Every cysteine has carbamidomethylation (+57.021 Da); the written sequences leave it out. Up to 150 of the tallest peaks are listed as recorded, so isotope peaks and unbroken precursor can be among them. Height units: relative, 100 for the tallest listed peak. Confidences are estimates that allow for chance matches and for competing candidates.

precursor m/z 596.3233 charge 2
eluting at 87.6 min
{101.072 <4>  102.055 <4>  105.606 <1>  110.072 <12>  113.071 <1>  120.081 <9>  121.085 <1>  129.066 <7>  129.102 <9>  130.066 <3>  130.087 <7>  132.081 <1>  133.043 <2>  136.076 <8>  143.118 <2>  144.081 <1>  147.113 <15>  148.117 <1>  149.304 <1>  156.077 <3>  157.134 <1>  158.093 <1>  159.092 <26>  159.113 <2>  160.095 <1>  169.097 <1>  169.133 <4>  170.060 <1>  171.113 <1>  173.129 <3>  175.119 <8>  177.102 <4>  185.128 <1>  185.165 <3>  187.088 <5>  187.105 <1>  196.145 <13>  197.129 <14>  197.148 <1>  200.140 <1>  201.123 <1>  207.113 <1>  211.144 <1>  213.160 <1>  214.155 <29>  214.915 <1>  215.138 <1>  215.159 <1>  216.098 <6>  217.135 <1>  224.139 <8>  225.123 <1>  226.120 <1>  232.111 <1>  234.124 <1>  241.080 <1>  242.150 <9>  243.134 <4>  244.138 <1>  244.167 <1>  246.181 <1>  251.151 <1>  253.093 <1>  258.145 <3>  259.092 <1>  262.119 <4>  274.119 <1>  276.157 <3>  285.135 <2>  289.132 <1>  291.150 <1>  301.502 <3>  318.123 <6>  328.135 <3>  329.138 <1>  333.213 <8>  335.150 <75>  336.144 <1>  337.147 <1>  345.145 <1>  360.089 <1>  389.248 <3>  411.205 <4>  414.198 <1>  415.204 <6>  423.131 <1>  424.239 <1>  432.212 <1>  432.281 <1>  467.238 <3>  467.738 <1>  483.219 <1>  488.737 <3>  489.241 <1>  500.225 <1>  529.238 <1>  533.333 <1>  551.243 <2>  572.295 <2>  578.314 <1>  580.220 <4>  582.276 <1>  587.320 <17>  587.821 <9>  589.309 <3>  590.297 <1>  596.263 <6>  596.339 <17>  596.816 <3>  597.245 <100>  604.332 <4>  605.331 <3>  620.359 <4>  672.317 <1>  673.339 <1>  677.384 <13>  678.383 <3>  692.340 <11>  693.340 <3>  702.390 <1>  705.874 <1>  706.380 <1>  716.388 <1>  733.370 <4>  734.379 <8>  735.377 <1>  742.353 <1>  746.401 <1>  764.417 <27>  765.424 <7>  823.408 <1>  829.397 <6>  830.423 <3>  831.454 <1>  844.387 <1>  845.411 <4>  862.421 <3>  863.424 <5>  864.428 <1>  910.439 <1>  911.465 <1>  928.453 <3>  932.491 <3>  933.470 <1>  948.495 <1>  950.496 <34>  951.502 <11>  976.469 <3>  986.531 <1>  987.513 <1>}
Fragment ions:
a1	101.07
y1-H2O	129.10
y1-NH3	130.09
y1	147.11
y1 13C	148.12
imm. W	159.09
imm. W 13C	160.10
a2	214.16
a2 13C	215.16
b2-H2O	224.14
b2-NH3	225.12
b2	242.15
y2	246.18
y3	333.21
b3-NH3	411.21
y4	432.28
y9-NH3++	467.24
y9-NH3++ 13C	467.74
y5	533.33
precursor-H2O++	587.32
precursor-H2O++ 13C	587.82
y6	620.36
y7	677.38
y7 13C	678.38
b7-H2O	742.35
y8-H2O	746.40
y8	764.42
y8 13C	765.42
b9-H2O	928.45
y9-H2O	932.49
y9-NH3	933.47
y9	950.50
y9 13C	951.50
Matches:
1) QIWSGSTVSVK (confidence 0.99)
PTMs: none
Formula: C53H86N14O17
Precursor mass error: +2.1 ppm
Share of listed intensity explained: 35%
Cleavages seen: 9 of 10

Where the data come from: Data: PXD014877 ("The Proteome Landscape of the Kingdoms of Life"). Recorded for this sample: organism: Gallus gallus; fraction: high-pH fraction 7. Protease for the digest: trypsin. Acquired on Q Exactive with HCD.